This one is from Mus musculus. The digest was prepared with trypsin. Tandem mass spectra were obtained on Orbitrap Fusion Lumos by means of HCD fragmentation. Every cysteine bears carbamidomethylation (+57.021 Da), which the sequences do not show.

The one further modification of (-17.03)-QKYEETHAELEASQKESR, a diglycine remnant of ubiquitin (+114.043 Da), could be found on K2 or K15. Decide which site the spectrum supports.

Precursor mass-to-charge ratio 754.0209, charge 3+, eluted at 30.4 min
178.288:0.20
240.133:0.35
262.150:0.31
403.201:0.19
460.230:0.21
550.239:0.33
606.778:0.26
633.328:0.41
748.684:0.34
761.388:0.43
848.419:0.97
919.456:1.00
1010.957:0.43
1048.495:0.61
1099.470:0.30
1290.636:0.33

y6 at 848.419, y7 at 919.456 and y8 at 1048.495 can be matched with the modification on K15, but not with it on K2. K15 bears the modification, and the peptide is (-17.03)-QKYEETHAELEASQK(+114.04)ESR.

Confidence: very high, 99%
Matched peaks: 240.133: b2, 262.150: y2, 403.201: b3, 460.230: y7++, 550.239: b9++, 606.778: b10++, 633.328: y4, 761.388: y5, 848.419: y6, 919.456: y7, 1010.957: y16++, 1048.495: y8, 1099.470: b9, 1290.636: y10